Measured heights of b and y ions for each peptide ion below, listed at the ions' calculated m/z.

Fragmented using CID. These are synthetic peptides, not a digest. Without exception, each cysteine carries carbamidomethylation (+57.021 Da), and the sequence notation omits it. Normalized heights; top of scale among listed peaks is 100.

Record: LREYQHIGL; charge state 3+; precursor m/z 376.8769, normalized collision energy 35
499.264 [100] "b8++";
508.270 [62] "y8++";
470.754 [9] "b7++";
414.212 [6] "b6++";
189.123 [5] "y2+";
365.698 [4] "y6++";
132.102 [3] "y1+";
345.682 [3] "b5++";
439.266 [3] "y4+";
302.207 [2] "y3+";
399.235 [2] "b3+";
567.325 [2] "y5+"

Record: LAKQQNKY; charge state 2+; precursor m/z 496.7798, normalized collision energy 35
404.719 [100] "y6++";
440.238 [75] "y7++";
406.243 [68] "b7++";
808.431 [32] "y6+";
680.336 [31] "y5+";
683.383 [29] "b6+";
182.081 [26] "y1+";
441.282 [22] "b4+";
811.478 [22] "b7+";
424.219 [19] "y3+";
185.128 [18] "b2+";
552.278 [18] "y4+";
310.176 [16] "y2+";
569.341 [13] "b5+";
313.223 [8] "b3+";
879.468 [8] "y7+";
340.672 [4] "y5++";
342.195 [3] "b6++"

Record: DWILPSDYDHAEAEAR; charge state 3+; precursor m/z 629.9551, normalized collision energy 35
680.792 [100] "y12++";
793.876 [74] "y14++";
737.334 [72] "y13++";
415.198 [21] "b3+";
302.114 [18] "b2+";
528.282 [16] "b4+"